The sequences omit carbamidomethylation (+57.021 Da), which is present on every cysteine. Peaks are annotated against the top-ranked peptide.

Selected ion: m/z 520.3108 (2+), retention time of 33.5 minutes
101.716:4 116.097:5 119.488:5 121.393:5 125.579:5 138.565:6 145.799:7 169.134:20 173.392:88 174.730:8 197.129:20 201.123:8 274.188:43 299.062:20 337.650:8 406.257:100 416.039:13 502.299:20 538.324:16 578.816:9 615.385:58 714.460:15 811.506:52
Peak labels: y2 274.188 | y4 502.299 | y5 615.385 | y6 714.460 | y7 811.506 | y7(2+) 406.257 | b5 538.324 | a2 201.123 | internal PV-CO 169.134 | internal PV 197.129
Putative IDs:
1. IDPVILDVR: very high
PTMs: none
Chemical formula: C47H82N12O14
Calculated monoisotopic mass: 1038.6073 Da
Precursor mass error: -0.3 ppm
Backbone bonds with an ion: 5 of 8
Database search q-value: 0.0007
Measured neutral mass: 1038.607 Da
Termini: one end was not made by the enzyme
Order not fixed by the main ion series: I1-D2, L6-D7, V8-R9

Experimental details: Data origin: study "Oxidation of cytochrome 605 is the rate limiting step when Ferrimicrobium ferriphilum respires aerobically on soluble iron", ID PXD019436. The sample originates from Ferrimicrobium acidiphilum DSM 19497. The sample: run type: fraction series; strain: DSM 19497; material: cells; fraction: basic reverse phase fraction 08. The sample was digested using trypsin. MS/MS on Orbitrap Fusion, fragmentation by HCD.